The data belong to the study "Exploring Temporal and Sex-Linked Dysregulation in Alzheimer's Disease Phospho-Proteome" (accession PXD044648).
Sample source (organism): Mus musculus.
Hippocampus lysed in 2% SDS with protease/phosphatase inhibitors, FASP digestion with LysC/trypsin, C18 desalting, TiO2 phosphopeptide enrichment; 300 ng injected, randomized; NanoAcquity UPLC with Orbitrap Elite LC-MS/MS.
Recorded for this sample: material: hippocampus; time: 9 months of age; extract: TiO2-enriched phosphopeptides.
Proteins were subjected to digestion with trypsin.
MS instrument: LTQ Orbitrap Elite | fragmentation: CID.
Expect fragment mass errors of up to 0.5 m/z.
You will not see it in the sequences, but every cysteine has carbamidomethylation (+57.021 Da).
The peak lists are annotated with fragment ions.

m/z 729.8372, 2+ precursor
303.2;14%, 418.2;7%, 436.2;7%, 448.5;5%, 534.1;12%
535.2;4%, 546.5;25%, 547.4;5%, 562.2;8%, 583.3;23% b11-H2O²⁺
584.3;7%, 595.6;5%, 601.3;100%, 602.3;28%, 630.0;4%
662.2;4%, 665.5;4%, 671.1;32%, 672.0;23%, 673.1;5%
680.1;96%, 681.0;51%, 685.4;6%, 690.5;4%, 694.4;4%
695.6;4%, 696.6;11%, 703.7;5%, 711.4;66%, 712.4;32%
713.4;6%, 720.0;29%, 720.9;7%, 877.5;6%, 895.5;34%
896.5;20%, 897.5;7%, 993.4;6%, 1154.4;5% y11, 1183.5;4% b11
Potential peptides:
  HS[Phospho]AILASPNPDEK (low)
  HSAILAS[Phospho]PNPDEK (low)
Protein match: Syntaxin-1A (Stx1a, O35526); Organism: Mus musculus; Neutral mass: 1457.660 Da